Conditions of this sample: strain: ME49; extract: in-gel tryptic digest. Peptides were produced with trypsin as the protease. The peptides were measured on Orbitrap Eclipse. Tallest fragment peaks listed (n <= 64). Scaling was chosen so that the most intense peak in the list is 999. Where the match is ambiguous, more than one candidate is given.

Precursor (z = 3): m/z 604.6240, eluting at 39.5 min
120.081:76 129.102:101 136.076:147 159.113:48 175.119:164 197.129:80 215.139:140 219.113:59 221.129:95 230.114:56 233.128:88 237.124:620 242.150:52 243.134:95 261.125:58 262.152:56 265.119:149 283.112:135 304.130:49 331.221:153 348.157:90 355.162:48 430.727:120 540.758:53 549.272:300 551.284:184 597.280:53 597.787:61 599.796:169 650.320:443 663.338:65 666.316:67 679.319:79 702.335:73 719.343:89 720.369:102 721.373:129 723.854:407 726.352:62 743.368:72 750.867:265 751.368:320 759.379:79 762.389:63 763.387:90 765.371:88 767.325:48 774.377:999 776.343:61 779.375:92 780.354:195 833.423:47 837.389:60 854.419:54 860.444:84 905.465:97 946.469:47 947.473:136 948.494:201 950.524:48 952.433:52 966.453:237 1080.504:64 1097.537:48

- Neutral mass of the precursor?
  1810.850 Da, i.e. (m/z − 1.00728) × 3.

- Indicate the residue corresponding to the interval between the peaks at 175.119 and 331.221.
  The difference is 156.102, which corresponds to arginine (R), residue mass 156.101.

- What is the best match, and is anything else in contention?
  TYTFTTPEQPAEDRR
Estimated confidence: near certain
Competing matches: none close

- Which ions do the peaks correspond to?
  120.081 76 imm. F
129.102 101 n/a
136.076 147 imm. Y
159.113 48 n/a
175.119 164 y1
197.129 80 n/a
215.139 140 n/a
219.113 59 n/a
221.129 95 n/a
230.114 56 n/a
233.128 88 n/a
237.124 620 a2
242.150 52 n/a
243.134 95 n/a
261.125 58 n/a
262.152 56 n/a
265.119 149 b2
283.112 135 n/a
304.130 49 n/a
331.221 153 y2
348.157 90 b3-H2O
355.162 48 int PEQ
430.727 120 n/a
540.758 53 y9-NH3++
549.272 300 y9++
551.284 184 n/a
597.280 53 n/a
597.787 61 n/a
599.796 169 y10++
650.320 443 y11++
663.338 65 n/a
666.316 67 n/a
679.319 79 n/a
702.335 73 n/a
719.343 89 n/a
720.369 102 n/a
721.373 129 n/a
723.854 407 y12++
726.352 62 y6-NH3
743.368 72 n/a
750.867 265 n/a
751.368 320 n/a
759.379 79 n/a
762.389 63 n/a
763.387 90 n/a
765.371 88 y13-H2O++
767.325 48 n/a
774.377 999 y13++
776.343 61 n/a
779.375 92 n/a
780.354 195 n/a
833.423 47 n/a
837.389 60 n/a
854.419 54 y7-NH3
860.444 84 n/a
905.465 97 n/a
946.469 47 n/a
947.473 136 n/a
948.494 201 n/a
950.524 48 n/a
952.433 52 n/a
966.453 237 n/a
1080.504 64 y9-NH3
1097.537 48 y9